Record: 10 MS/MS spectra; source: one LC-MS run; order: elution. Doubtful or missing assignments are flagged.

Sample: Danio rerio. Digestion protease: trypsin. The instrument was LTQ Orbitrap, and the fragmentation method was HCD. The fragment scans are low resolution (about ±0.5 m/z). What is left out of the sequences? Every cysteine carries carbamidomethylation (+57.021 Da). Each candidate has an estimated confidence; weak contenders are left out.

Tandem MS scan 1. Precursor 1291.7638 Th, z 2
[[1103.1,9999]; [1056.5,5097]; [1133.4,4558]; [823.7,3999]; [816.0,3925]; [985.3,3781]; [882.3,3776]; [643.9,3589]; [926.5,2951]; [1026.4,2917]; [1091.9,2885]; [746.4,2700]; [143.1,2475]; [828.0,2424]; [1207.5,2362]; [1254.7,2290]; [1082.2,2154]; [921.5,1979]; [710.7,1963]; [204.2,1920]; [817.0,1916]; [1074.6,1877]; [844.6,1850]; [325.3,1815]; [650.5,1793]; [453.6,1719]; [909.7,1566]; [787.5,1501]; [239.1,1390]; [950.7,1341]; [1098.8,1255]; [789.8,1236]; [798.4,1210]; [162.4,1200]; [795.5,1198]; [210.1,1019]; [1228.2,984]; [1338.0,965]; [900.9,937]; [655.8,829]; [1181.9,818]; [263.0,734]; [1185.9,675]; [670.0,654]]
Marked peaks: no assignments
Candidate: no peptide assigned
Neutral mass: 2581.513 Da

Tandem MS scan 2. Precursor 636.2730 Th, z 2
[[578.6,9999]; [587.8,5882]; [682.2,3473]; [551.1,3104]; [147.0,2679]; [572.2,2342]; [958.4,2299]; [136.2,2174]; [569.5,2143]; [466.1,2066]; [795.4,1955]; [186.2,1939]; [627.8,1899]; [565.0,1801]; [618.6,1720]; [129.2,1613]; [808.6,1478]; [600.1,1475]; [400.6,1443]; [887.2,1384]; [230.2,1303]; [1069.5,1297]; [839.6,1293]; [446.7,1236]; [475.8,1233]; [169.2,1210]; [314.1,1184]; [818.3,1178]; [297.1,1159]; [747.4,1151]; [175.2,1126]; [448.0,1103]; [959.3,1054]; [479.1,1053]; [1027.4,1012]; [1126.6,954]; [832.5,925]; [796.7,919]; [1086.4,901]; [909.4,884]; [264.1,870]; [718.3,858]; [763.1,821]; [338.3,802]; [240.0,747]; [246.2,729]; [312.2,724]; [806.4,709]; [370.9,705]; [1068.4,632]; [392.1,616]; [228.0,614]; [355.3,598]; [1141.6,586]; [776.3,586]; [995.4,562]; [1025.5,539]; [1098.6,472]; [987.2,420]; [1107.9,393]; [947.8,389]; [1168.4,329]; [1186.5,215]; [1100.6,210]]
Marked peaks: y(1) +K = 147.0; y(4) +ECD = 551.1; y(5) +M = 682.2; y(6) +I = 795.4; y(7) +Y = 958.4; y(8) +Q = 1086.4; b(2) +GQ = 186.2; b(3) +Q = 314.1; y(8)-H2O = 1068.4; b(2)-NH3 = 169.2; b(3)-NH3 = 297.1; b(5)-H2O = 572.2; Imm-Y = 136.2; y(7)+i = 959.3
Candidate: GQQYIMECDK
Reliability: near certain
Runners-up: none close
Theoretical neutral mass: 1270.5322 Da
Share of listed intensity explained: 29%
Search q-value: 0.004
Source protein: BetaA1c-crystallin (cryba1l2, B5M4A7)
Location: 169-178
Neutral mass: 1270.531 Da
Stretches of unproven order: G1-Q2, E7-D9

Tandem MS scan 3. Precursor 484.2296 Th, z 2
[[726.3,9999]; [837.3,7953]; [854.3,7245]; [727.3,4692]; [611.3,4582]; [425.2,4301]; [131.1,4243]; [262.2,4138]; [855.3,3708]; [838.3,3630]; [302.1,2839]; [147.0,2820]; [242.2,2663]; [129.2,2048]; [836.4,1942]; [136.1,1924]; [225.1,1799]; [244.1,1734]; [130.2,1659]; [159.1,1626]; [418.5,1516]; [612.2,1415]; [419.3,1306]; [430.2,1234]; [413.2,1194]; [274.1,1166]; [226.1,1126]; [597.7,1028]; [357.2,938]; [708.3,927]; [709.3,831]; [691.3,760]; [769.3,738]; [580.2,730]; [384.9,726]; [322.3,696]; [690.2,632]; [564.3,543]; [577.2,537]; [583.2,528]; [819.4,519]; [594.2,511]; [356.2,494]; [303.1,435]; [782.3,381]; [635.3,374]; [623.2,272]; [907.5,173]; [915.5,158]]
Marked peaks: y(1) +K = 147.0; y(2) +D = 262.2; y(3) +Y = 425.2; y(4) +W = 611.3; y(5) +D = 726.3; y(6) +Q = 854.3; b(2) +IQ = 242.2; b(3) +D = 357.2; y(1)-H2O = 129.2; y(2)-H2O = 244.1; y(4)-NH3 = 594.2; y(5)-H2O = 708.3; y(6)-H2O = 836.4; y(6)-NH3 = 837.3; b(2)-NH3 = 225.1; Imm-Y = 136.1; Imm-W = 159.1; y(4)+i = 612.2; y(5)+i = 727.3; y(6)-NH3+i = 838.3; y(6)+i = 855.3
Candidate: IQDWYDK
Reliability: near certain
Runners-up: none close
Theoretical neutral mass: 966.4447 Da
Share of listed intensity explained: 72%
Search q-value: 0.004
Source protein: Keratin, type I cytoskeletal 9 (KRT9, P35527)
Location: 185-191
Neutral mass: 966.445 Da
Stretches of unproven order: none

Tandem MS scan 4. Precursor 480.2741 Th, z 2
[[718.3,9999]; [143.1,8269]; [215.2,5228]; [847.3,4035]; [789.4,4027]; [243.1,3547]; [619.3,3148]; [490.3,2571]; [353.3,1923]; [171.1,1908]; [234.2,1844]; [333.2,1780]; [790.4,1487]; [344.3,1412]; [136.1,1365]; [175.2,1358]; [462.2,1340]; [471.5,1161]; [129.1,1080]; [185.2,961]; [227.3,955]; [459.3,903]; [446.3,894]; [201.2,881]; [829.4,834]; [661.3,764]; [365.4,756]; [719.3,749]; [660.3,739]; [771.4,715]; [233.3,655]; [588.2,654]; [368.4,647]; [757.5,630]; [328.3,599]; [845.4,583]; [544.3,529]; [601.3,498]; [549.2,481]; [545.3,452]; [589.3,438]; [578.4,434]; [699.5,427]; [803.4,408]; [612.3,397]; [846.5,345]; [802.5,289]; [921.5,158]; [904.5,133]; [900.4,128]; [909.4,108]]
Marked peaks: y(2) +SK = 234.2; y(3) +V = 333.2; y(4) +I = 446.3; y(6) +DV = 660.3; y(7) +E = 789.4; b(2) +GI = 171.1; y(1)-H2O = 129.1; y(7)-H2O = 771.4; a(2) = 143.1; p-H2O^2 = 471.5; y(7)+i = 790.4
Candidate: GIEDVIVSK
Reliability: very likely
Runners-up: none close
Theoretical neutral mass: 958.5335 Da
Share of listed intensity explained: 32%
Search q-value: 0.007
Source protein: Crooked neck-like protein 1 (crnkl1, Q803R7)
Location: 305-313
Neutral mass: 958.534 Da
Stretches of unproven order: G1-I2, D4-V5, S8-K9

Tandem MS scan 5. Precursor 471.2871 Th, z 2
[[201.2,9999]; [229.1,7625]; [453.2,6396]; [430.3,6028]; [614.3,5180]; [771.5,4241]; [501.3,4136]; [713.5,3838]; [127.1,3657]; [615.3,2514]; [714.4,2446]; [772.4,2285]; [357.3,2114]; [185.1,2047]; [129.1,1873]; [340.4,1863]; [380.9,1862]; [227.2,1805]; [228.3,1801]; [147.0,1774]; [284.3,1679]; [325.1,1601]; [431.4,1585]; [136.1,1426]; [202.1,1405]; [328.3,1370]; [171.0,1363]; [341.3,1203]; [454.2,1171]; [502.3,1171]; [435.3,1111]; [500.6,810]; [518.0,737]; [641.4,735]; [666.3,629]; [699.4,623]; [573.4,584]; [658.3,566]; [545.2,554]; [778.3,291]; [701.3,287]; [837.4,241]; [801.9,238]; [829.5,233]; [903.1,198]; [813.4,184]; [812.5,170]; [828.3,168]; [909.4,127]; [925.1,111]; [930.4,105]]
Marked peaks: y(1) +K = 147.0; y(4) +PSV = 430.3; y(5) +A = 501.3; y(6) +I = 614.3; y(7) +V = 713.5; y(7)^2 = 357.3; b(2) +DL = 229.1; b(3) +V = 328.3; y(1)-H2O = 129.1; a(2) = 201.2; y(4)+i = 431.4; y(5)+i = 502.3; y(6)+i = 615.3
Candidate: DLVIAPSVK
Reliability: very likely
Runners-up: none close
Theoretical neutral mass: 940.5593 Da
Share of listed intensity explained: 51%
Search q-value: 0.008
Source protein: Titin isoform X1 (ttn.1, A0AC58GHJ4)
Location: 16468-16476
Neutral mass: 940.560 Da
Stretches of unproven order: D1-L2, P6-V8

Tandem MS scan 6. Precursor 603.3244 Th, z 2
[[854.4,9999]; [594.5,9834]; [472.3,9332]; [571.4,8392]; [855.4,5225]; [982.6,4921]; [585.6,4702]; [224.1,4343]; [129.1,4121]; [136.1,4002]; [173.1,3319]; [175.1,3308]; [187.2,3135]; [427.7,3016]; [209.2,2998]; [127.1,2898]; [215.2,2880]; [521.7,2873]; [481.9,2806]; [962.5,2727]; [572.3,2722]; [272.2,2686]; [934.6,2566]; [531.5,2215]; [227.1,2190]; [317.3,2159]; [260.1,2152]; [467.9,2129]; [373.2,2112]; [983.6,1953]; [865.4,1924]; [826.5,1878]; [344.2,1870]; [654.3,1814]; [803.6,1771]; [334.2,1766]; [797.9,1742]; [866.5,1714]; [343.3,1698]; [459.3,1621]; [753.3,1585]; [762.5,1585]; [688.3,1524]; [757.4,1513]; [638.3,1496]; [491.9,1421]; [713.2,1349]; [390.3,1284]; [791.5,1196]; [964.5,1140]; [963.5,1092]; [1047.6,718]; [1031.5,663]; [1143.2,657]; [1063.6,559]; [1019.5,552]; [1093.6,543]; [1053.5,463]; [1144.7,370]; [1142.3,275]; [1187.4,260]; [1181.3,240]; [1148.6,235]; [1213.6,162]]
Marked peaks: no assignments
Candidate: unidentified
Neutral mass: 1204.634 Da

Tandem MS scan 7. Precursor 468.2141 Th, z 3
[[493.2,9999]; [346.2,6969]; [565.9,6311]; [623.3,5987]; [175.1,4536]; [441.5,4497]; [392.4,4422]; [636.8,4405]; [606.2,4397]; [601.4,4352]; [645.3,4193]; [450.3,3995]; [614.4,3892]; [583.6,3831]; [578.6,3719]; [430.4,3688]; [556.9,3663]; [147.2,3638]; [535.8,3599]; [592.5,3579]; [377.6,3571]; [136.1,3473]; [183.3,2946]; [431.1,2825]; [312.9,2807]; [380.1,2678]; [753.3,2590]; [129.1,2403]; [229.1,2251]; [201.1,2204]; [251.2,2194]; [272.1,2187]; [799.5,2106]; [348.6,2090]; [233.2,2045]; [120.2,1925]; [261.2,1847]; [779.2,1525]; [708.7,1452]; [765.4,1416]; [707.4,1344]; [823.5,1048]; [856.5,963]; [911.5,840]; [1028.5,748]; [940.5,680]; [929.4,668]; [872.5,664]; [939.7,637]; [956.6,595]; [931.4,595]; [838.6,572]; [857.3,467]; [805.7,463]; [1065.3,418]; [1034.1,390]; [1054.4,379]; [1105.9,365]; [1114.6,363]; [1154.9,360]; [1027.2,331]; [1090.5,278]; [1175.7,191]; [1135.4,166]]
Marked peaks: no assignments
Candidate: unassigned
Neutral mass: 1401.620 Da

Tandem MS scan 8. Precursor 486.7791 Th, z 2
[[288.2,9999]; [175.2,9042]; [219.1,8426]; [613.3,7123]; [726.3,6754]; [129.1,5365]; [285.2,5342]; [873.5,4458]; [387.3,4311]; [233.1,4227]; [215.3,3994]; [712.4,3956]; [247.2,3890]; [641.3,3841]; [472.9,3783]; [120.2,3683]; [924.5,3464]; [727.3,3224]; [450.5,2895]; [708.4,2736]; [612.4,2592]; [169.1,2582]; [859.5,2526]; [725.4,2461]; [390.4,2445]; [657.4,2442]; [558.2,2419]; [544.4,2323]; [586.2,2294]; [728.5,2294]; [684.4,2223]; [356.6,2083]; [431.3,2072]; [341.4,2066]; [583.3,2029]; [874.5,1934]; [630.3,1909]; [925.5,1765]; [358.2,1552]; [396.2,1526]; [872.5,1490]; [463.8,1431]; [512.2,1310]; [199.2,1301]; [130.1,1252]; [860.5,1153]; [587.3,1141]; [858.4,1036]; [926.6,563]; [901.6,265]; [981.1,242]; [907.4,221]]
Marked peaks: no assignments
Candidate: no peptide assigned
Neutral mass: 971.544 Da

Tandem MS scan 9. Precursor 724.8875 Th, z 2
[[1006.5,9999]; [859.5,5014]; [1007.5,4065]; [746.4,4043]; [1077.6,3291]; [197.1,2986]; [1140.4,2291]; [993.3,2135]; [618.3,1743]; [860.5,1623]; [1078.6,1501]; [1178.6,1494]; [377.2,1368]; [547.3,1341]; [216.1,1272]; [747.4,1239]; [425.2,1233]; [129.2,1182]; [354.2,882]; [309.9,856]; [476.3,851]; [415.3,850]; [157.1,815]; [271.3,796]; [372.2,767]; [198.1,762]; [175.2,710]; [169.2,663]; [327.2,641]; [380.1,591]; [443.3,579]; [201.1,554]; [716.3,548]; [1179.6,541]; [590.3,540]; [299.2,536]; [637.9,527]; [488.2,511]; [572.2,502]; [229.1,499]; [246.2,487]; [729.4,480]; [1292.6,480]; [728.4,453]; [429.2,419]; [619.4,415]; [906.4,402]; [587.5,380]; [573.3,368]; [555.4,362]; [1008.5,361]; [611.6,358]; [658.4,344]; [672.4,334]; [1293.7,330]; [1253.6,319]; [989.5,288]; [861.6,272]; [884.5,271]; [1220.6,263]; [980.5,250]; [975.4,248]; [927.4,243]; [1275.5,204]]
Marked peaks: no assignments
Candidate: unassigned
Neutral mass: 1447.760 Da

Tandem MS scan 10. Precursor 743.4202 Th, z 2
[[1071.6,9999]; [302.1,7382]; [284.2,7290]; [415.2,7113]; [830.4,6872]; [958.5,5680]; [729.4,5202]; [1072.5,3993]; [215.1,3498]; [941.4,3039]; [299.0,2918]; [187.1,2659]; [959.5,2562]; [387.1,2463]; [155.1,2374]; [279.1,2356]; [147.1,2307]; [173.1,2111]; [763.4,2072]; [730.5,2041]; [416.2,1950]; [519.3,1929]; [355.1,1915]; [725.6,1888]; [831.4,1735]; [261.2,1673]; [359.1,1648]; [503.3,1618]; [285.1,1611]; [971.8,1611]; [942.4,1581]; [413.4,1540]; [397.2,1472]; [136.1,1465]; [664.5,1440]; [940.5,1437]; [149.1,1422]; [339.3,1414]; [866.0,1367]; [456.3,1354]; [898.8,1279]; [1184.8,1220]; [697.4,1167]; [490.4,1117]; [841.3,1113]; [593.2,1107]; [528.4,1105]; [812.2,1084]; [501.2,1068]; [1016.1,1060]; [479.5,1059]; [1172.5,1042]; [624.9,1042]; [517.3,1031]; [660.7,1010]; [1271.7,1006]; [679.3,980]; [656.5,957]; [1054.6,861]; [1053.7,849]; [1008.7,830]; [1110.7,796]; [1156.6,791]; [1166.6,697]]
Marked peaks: y(1) +K = 147.1; y(7) = 729.4; y(8) +T = 830.4; y(9) +K = 958.5; y(10) +L = 1071.6; y(11) +I = 1184.8; b(2) +AT = 173.1; b(3) +E = 302.1; b(4) +I = 415.2; b(5) +L = 528.4; b(6) +K = 656.5; y(2)-NH3 = 187.1; y(9)-H2O = 940.5; y(10)-NH3 = 1054.6; y(11)-H2O = 1166.6; b(2)-H2O = 155.1; b(3)-H2O = 284.2; b(4)-H2O = 397.2; b(4)+i = 416.2; y(7)+i = 730.5; y(8)+i = 831.4; y(9)+i = 959.5; y(10)+i = 1072.5
Candidate: ATEILKTKPEGNGK
Reliability: very likely
Runners-up: none close
Theoretical neutral mass: 1484.8199 Da
Share of listed intensity explained: 56%
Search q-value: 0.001
Source protein: Interferon-inducible GTPase 5-like (LOC100333218, A0A8M9PK25)
Location: 176-189
Neutral mass: 1484.826 Da
Stretches of unproven order: A1-T2, K8-G13